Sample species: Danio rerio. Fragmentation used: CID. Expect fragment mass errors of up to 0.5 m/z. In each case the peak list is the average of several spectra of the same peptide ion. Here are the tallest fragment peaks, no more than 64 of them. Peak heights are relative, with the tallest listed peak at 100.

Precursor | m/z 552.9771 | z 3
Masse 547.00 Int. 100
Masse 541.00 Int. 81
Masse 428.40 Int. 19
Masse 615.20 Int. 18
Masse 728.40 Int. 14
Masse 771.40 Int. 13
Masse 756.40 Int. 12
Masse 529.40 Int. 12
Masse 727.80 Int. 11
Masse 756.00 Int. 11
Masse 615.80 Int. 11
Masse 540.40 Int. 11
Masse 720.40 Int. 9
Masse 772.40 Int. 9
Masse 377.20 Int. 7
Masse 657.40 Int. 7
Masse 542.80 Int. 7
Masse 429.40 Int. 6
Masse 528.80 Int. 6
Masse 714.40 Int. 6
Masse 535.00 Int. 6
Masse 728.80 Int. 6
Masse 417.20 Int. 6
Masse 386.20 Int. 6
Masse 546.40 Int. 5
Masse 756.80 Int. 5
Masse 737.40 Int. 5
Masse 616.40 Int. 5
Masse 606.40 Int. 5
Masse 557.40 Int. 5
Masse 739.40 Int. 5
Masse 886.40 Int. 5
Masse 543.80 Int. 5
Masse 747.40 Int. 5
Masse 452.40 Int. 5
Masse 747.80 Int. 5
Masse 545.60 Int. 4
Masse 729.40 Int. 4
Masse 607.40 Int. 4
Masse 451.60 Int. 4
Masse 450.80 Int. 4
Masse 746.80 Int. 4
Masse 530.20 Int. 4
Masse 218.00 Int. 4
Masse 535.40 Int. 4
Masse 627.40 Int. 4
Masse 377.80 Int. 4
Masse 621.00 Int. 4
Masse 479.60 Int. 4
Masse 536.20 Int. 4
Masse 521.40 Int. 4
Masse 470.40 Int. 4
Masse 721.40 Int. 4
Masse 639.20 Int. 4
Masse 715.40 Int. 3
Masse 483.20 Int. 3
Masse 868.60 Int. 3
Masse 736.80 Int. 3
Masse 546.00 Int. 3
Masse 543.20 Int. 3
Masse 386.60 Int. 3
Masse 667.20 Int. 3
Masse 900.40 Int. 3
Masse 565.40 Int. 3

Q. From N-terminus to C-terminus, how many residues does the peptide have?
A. Number of residues: 17.

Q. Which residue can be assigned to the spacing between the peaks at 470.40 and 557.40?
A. Observed 87.00, residue mass 87.03, matched to serine (S).

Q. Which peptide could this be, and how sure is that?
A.
1. IATLASSLEGGQTPIAK, 0.99

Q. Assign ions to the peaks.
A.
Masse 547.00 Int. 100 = parent-H2O³⁺
Masse 541.00 Int. 81 = ?
Masse 428.40 Int. 19 = y4
Masse 615.20 Int. 18 = b13²⁺
Masse 728.40 Int. 14 = ?
Masse 771.40 Int. 13 = y8
Masse 756.40 Int. 12 = b16²⁺
Masse 529.40 Int. 12 = y5
Masse 727.80 Int. 11 = ?
Masse 756.00 Int. 11 = ?
Masse 615.80 Int. 11 = ?
Masse 540.40 Int. 11 = ?
Masse 720.40 Int. 9 = b15²⁺
Masse 772.40 Int. 9 = ?
Masse 377.20 Int. 7 = ?
Masse 657.40 Int. 7 = y6
Masse 542.80 Int. 7 = ?
Masse 429.40 Int. 6 = y4 13C
Masse 528.80 Int. 6 = ?
Masse 714.40 Int. 6 = y7
Masse 535.00 Int. 6 = ?
Masse 728.80 Int. 6 = ?
Masse 417.20 Int. 6 = ?
Masse 386.20 Int. 6 = y8²⁺
Masse 546.40 Int. 5 = ?
Masse 756.80 Int. 5 = ?
Masse 737.40 Int. 5 = ?
Masse 616.40 Int. 5 = ?
Masse 606.40 Int. 5 = ?
Masse 557.40 Int. 5 = b6
Masse 739.40 Int. 5 = ?
Masse 886.40 Int. 5 = b9
Masse 543.80 Int. 5 = ?
Masse 747.40 Int. 5 = ?
Masse 452.40 Int. 5 = ?
Masse 747.80 Int. 5 = ?
Masse 545.60 Int. 4 = ?
Masse 729.40 Int. 4 = ?
Masse 607.40 Int. 4 = ?
Masse 451.60 Int. 4 = ?
Masse 450.80 Int. 4 = y9²⁺
Masse 746.80 Int. 4 = ?
Masse 530.20 Int. 4 = ?
Masse 218.00 Int. 4 = ?
Masse 535.40 Int. 4 = ?
Masse 627.40 Int. 4 = ?
Masse 377.80 Int. 4 = ?
Masse 621.00 Int. 4 = ?
Masse 479.60 Int. 4 = ?
Masse 536.20 Int. 4 = ?
Masse 521.40 Int. 4 = ?
Masse 470.40 Int. 4 = b5
Masse 721.40 Int. 4 = ?
Masse 639.20 Int. 4 = ?
Masse 715.40 Int. 3 = y7 13C
Masse 483.20 Int. 3 = ?
Masse 868.60 Int. 3 = ?
Masse 736.80 Int. 3 = ?
Masse 546.00 Int. 3 = ?
Masse 543.20 Int. 3 = ?
Masse 386.60 Int. 3 = ?
Masse 667.20 Int. 3 = ?
Masse 900.40 Int. 3 = y9
Masse 565.40 Int. 3 = ?

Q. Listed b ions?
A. b5, b6, b9, b13, b15 and b16.

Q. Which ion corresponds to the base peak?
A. The ion at m/z 547.00 is parent-H2O³⁺, corresponding to the whole peptide after loss of water.